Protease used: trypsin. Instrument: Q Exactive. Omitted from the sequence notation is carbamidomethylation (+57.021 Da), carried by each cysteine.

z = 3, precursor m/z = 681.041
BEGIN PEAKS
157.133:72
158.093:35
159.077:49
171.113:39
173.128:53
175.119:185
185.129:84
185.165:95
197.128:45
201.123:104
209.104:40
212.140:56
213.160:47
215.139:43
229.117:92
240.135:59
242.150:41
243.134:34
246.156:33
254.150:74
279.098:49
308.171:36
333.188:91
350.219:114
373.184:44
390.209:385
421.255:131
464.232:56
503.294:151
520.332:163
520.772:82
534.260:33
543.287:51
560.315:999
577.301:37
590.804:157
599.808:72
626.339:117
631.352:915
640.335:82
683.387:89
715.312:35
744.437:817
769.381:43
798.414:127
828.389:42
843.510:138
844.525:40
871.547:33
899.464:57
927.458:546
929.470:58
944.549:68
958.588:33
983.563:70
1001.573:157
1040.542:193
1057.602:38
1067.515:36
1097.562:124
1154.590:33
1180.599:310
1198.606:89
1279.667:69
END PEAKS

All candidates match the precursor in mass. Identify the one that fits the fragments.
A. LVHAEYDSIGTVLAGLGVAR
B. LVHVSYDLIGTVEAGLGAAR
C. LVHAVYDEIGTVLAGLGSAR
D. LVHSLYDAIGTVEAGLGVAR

LVHAVYDEIGTVLAGLGSAR, option C. Looking at matched b and y ions, we get 6 for A, 4 for B, 23 for C and 5 for D.

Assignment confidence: firm
Explained peaks: 175.119 is y1; 246.156 is y2; 333.188 is y3; 390.209 is y4; 503.294 is y5; 560.315 is y6; 631.352 is y7; 744.437 is y8; 843.510 is y9; 944.549 is y10; 1001.573 is y11; 213.160 is b2; 350.219 is b3; 421.255 is b4; 683.387 is b6; 798.414 is b7; 927.458 is b8; 464.232 is b8(2+); 1040.542 is b9; 520.772 is b9(2+); 1097.562 is b10; 1198.606 is b11; 599.808 is b11(2+); 158.093 is y1-NH3; 373.184 is y4-NH3; 543.287 is y6-NH3; 983.563 is y11-H2O; 1180.599 is b11-H2O; 590.804 is b11-H2O(2+); 1279.667 is b12-H2O; 640.335 is b12-H2O(2+); 185.165 is a2; 899.464 is a8; 157.133 is internal LA-CO; 159.077 is internal GT; 171.113 is internal AV; 173.128 is internal TV-CO; 185.129 is internal LA; 201.123 is internal TV; 209.104 is internal HA; 215.139 is internal EI-CO; 242.150 is internal LAG; 243.134 is internal EI; 279.098 is internal YD; 308.171 is internal VHA